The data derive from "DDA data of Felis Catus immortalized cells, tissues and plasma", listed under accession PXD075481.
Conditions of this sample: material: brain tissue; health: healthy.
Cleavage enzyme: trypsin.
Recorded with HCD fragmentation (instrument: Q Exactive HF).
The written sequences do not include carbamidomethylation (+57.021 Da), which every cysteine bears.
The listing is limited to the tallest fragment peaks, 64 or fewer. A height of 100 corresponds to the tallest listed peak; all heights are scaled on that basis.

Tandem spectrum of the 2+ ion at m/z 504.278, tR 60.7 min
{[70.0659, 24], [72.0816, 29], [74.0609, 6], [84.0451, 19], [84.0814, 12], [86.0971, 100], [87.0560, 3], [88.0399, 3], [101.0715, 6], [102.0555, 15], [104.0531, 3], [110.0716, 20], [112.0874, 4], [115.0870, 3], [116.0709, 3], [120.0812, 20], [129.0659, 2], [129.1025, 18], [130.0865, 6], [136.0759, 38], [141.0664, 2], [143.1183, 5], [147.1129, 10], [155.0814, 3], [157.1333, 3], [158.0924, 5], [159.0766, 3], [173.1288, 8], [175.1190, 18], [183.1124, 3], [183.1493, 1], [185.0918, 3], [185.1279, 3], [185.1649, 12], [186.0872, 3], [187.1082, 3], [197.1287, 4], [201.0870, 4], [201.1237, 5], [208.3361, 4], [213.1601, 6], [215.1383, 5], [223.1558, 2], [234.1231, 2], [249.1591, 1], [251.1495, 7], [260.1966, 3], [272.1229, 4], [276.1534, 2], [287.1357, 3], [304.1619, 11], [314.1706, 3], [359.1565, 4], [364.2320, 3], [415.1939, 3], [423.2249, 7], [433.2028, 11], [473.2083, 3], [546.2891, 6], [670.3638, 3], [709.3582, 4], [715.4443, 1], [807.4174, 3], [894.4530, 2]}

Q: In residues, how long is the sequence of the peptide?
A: A total of 9 residues.

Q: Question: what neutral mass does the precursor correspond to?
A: Result 1006.541 Da; calc: (m/z − 1.00728) × 2.

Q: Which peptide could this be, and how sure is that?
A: LSAEAIFEK (prob. 98%)

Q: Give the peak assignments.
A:
- 147.1129: y1
- 276.1534: y2
- 423.2249: y3
- 807.4174: y7
- 894.4530: y8
- 201.1237: b2
- 129.1025: y1-H2O
- 130.0865: y1-NH3
- 183.1124: b2-H2O
- 173.1288: a2
- 272.1229: int(AEA)
- 314.1706: int(EAI)
- 359.1565: int(SAEA)
- 84.0451: imm(E-H2O)
- 84.0814: imm(K-NH3)
- 86.0971: imm(L/I)
- 102.0555: imm(E)
- 120.0812: imm(F)

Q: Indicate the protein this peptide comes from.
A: DHHA2 domain-containing protein (PRUNE1, A0ABI8A2M2), residues 433 to 441.

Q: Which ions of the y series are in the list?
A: y1, y2, y3, y7 and y8.

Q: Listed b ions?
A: b2.

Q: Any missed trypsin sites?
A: There are none.